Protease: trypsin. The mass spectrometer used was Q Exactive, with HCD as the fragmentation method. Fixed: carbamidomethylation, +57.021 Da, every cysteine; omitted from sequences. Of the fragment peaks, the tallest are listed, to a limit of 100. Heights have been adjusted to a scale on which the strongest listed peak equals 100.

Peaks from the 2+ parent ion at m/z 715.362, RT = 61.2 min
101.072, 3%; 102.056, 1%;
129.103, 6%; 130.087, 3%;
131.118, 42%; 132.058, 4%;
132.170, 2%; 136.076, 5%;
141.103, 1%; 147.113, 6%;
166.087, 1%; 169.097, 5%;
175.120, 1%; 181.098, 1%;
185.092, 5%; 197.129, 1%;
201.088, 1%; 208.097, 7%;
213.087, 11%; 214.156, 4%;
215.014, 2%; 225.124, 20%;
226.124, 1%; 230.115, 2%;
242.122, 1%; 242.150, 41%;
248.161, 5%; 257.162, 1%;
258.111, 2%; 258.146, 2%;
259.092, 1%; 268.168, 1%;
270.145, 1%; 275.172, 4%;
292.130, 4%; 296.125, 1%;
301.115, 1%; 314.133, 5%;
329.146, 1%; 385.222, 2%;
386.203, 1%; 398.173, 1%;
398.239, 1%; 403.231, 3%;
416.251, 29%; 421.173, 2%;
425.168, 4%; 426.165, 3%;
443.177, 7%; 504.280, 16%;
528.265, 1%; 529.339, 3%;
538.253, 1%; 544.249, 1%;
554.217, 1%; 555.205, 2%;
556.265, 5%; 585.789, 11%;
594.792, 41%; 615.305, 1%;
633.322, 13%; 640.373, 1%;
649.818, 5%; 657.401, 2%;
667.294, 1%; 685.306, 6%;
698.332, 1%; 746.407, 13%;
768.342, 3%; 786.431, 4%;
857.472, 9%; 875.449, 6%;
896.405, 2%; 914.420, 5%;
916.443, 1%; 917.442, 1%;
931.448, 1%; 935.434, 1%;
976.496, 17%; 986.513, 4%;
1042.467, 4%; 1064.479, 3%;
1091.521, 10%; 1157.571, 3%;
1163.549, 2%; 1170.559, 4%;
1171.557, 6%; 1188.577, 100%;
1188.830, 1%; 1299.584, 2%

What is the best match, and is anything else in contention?
LQPDTELETQQK (0.99)

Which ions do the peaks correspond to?
101.07 is Imm-Q, 102.06 is Imm-E, 129.10 is y1-H2O, 130.09 is y1-NH3, 147.11 is y1, 185.09 is PD-CO internal, 213.09 is PD internal, 214.16 is a2, 225.12 is b2-NH3, 230.12 is TQ internal, 242.15 is b2, 257.16 is y2-H2O, 258.15 is y2-NH3, 275.17 is y2, 296.13 is PDT-H2O internal, 314.13 is PDT internal, 385.22 is y3-H2O, 386.20 is y3-NH3, 403.23 is y3, 443.18 is PDTE internal, 504.28 is y4, 538.25 is b5-NH3, 556.27 is PDTEL internal, 585.79 is y10-H2O 2+, 594.79 is y10 2+, 615.31 is y5-H2O, 633.32 is y5, 649.82 is y11-H2O 2+, 667.29 is b6-NH3, 685.31 is PDTELE internal, 746.41 is y6, 875.45 is y7, 976.50 is y8, 1091.52 is y9, 1170.56 is y10-H2O, 1171.56 is y10-NH3, 1188.58 is y10
Looks chimeric with: GDVGNEAEQIPATK, charge 2, m/z 714.85; its peaks: 248.16 is y2, 329.15 is b4, 416.25 is y4, 529.34 is y5, 857.47 is y8, 986.51 is y9